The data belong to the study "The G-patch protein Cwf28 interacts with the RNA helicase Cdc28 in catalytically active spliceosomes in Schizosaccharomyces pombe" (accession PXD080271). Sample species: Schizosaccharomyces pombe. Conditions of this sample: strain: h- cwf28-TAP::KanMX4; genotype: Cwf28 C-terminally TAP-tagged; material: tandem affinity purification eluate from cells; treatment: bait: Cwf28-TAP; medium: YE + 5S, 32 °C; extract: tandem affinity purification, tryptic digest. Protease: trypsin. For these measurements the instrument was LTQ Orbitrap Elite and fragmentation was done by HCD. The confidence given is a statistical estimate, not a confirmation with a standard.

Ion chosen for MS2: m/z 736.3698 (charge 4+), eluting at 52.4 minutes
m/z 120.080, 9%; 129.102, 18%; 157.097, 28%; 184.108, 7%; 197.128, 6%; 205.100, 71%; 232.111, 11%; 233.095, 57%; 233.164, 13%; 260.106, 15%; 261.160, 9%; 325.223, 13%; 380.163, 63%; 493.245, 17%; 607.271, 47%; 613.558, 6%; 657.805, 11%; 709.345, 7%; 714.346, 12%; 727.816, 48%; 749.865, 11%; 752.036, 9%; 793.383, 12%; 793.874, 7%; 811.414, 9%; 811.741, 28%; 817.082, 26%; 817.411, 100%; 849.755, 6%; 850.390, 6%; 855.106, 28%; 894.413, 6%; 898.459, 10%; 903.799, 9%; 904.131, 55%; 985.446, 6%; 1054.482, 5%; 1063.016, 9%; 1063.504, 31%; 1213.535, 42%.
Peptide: TMFLPVKPLESNSALNSQNEHTEVQ[Deamidated]K
Confidence: 30%
Other contenders: TMFLPVKPLESNSALNSQN[Deamidated]EHTEVQK 30%; TMFLPVKPLESNSALNSQ[Deamidated]NEHTEVQK 10%; TMFLPVKPLESNSALN[Deamidated]SQNEHTEVQK 10%
Localization is not certain.
Precursor neutral mass: 2941.450 Da
Assigned peaks under the best match: 985.45: y8, 657.81: y11^2, 714.35: y12^2, 749.87: y13^2, 793.38: y14^2, 850.39: y15^2, 1063.50: y19^2, 709.35: y19^3, 752.04: y20^3, 817.41: y22^3, 855.11: y23^3, 904.13: y24^3, 233.10: b2, 380.16: b3, 493.25: b4, 129.10: y1-H2O, 1054.48: y19-H2O^2, 205.10: a2, 197.13: int(PV), 233.16: int(FL-CO), 261.16: int(FL), 325.22: int(PVK), 120.08: imm F